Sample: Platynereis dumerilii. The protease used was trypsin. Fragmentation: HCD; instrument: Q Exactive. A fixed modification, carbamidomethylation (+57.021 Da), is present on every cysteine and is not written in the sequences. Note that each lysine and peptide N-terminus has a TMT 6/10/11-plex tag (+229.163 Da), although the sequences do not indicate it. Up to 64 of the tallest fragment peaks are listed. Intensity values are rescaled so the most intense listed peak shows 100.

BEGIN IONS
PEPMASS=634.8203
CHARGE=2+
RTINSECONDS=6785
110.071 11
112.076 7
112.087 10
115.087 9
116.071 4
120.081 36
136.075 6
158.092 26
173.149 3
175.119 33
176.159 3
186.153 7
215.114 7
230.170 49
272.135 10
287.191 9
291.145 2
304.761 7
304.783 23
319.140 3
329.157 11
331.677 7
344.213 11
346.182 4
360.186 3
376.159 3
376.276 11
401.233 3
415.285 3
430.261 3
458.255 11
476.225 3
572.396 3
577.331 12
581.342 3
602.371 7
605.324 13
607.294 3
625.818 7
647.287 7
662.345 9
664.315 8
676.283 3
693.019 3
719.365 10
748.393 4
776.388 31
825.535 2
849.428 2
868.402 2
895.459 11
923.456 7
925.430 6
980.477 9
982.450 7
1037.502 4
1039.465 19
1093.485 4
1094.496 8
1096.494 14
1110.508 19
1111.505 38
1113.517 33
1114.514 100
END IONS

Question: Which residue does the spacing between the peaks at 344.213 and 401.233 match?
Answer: The spacing of 57.020 matches glycine (G), whose residue mass is 57.021.

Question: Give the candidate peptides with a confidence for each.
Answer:
#1 GGGFGGGGFGGGR, probability 98%

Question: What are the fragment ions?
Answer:
| m/z | ion |
|---|---|
| 175.119 | y1 |
| 346.182 | y4 |
| 607.294 | y7 |
| 664.315 | y8 |
| 868.402 | y10 |
| 925.430 | y11 |
| 982.450 | y12 |
| 287.191 | b1 |
| 344.213 | b2 |
| 401.233 | b3 |
| 605.324 | b5 |
| 662.345 | b6 |
| 719.365 | b7 |
| 776.388 | b8 |
| 923.456 | b9 |
| 980.477 | b10 |
| 1037.502 | b11 |
| 158.092 | y1-NH3 |
| 215.114 | y2-NH3 |
| 272.135 | y3-NH3 |
| 329.157 | y4-NH3 |
| 476.225 | y5-NH3 |
| 647.287 | y8-NH3 |
| 577.331 | a5 |
| 748.393 | a8 |
| 895.459 | a9 |
| 625.818 | prec-H2O²⁺ |
| 319.140 | int GGFG |
| 112.087 | imm. R-NH3 |
| 120.081 | imm. F |
| 230.170 | whole tag |

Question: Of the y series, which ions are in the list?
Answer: y1, y4, y7, y8, y10, y11 and y12.